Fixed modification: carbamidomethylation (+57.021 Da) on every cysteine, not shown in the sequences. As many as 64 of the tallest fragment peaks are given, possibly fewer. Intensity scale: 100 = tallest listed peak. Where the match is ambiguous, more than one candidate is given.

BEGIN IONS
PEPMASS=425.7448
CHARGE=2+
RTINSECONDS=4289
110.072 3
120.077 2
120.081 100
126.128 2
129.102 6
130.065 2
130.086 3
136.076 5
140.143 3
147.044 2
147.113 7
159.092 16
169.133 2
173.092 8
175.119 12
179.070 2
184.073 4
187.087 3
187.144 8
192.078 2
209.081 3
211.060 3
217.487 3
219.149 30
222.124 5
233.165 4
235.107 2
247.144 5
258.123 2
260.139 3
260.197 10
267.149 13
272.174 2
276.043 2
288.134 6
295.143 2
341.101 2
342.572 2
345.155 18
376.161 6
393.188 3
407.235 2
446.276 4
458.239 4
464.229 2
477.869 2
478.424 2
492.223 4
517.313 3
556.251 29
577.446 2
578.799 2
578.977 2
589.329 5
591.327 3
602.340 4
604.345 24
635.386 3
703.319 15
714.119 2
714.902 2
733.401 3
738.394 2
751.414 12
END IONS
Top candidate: VFSAWIK
Match confidence: high, 99%
PTMs: none
Molecular formula: C43H63N9O9
Cleavages seen: 6 of 6
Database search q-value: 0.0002
Protein's organism: Phaffia rhodozyma
Neutral mass: 849.475 Da
Residues whose order the peaks leave open: none
Fragment annotation: y(1) = 147.113 | y(2) = 260.197 | y(3) = 446.276 | y(4) = 517.313 | y(5) = 604.345 | y(6) = 751.414 | b(2) = 247.144 | y(1)-H2O = 129.102 | y(1)-NH3 = 130.086 | y(6)-H2O = 733.401 | a(2) = 219.149 | int(FS) = 235.107 | int(AW) = 258.123 | int(SAW) = 345.155 | int(SAWI) = 458.239 | int(FSAW) = 492.223 | imm. F = 120.081 | imm. W = 159.092

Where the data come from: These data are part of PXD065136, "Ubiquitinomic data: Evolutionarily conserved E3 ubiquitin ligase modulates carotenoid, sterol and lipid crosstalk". Biological source: Phaffia rhodozyma. The sample: strain: CBS 6938; genotype: wild type; material: cells; time: 12 h culture; extract: K-ε-GG ubiquitin remnant peptide enrichment. The proteins underwent trypsin digestion. Instrument = Q Exactive HF-X; fragmentation = HCD.